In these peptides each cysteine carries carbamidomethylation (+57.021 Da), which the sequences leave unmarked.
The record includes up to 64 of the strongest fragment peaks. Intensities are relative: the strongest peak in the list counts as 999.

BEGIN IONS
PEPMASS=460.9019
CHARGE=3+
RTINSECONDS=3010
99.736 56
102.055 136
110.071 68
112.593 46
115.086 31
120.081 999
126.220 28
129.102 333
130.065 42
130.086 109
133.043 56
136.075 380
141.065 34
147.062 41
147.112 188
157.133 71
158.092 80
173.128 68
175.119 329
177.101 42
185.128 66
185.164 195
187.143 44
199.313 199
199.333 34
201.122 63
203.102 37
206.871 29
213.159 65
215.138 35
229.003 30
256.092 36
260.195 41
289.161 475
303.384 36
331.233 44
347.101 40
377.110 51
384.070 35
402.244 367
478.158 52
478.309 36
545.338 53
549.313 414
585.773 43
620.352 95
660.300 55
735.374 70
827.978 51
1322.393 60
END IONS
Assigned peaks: [(120.081, "imm(F)"), (133.043, "imm(C(cam))"), (157.133, "int. LA-CO"), (158.092, "y1-NH3"), (175.119, "y1"), (185.128, "int. LA"), (185.164, "a2"), (203.102, "int. TT"), (213.159, "b2"), (289.161, "y3"), (347.101, "int. CDA"), (377.110, "int. TCD"), (402.244, "y4"), (478.158, "int. TTCD"), (549.313, "y5"), (620.352, "y6"), (735.374, "y7")]
Candidate peptides:
1) VLATTCDAFLGGR [99%]
PTMs: only the fixed ones | Formula: C59H97N17O19S

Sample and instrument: The sample comes from Schistosoma mansoni. The sample: material: esophageal fragment of adult worm; time: adult, 45 days after mouse infection. Protease for the digest: trypsin. Instrument used: Q Exactive HF.